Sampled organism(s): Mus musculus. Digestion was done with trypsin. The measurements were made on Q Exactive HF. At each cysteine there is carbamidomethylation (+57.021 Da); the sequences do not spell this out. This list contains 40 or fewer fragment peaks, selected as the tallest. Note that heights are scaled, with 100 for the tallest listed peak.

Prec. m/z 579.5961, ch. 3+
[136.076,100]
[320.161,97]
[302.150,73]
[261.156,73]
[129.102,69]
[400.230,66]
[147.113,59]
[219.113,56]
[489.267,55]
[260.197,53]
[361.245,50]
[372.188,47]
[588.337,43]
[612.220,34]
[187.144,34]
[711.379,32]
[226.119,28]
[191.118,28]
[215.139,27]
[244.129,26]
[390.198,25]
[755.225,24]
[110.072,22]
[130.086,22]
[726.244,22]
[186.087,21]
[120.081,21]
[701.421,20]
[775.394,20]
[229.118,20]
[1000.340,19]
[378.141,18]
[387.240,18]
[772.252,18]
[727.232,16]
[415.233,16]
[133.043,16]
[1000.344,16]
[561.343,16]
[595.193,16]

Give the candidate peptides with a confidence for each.
* QEHCGCYTLVVENK 99%

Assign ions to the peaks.
immonium H: 110.072
y1-H2O: 129.102
y1-NH3: 130.086
immonium C(cam): 133.043
immonium Y: 136.076
y1: 147.113
internal TL-CO: 187.144
internal TL: 215.139
internal VE: 229.118
y2-NH3: 244.129
y2: 261.156
y3-H2O: 372.188
b3-NH3: 378.141
y3: 390.198
y4: 489.267
y5: 588.337
b5-NH3: 595.193
b5: 612.220
y6: 701.421
b6-NH3: 755.225
b6: 772.252

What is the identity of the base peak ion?
The ion immonium Y accounts for m/z 136.076: the immonium ion of tyrosine.

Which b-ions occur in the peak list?
b5 and b6.

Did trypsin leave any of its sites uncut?
There are none.

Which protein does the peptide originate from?
Myosin light chain kinase, smooth muscle (Mylk, Q6PDN3), residues 1324 to 1337.